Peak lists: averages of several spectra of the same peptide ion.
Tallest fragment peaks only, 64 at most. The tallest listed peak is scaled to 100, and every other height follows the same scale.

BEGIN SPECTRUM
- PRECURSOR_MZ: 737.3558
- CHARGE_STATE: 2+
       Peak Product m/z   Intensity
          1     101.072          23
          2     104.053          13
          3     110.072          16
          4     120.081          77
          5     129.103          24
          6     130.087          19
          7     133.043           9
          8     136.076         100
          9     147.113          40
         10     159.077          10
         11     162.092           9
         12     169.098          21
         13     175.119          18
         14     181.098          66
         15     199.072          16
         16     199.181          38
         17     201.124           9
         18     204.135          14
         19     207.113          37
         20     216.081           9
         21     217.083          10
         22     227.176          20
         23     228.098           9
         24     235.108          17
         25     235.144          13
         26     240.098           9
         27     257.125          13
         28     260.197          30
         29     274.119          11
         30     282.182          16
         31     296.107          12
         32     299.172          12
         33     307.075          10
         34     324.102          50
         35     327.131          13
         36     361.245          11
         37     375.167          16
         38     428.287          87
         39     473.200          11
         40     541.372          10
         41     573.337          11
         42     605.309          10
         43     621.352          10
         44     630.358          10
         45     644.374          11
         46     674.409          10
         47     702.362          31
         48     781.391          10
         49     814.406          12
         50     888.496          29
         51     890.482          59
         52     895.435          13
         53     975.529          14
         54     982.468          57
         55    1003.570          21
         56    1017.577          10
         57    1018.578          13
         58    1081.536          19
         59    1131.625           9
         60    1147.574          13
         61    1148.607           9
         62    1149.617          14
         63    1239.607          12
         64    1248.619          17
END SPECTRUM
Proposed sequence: FSGTVSNC[Carbamidomethyl]FDVLK (high, 99%)
Elemental formula: C65H100N16O21S | Explained intensity: 29% | Cleavages seen: 7 of 12 | Order taken from the database: F1-S2, G3-T4, C8-V11
Ions assigned: 120.08 imm F, 129.10 y1-H2O, 130.09 y1-NH3, 133.04 imm C(cam), 147.11 y1, 207.11 a2, 235.11 b2, 260.20 y2, 274.12 b3-H2O, 375.17 b4-H2O, 781.39 y6, 895.44 y7, 982.47 y8, 1081.54 y9, 1239.61 y11

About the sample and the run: Sample species: Escherichia coli. The technique used to fragment the peptides was HCD.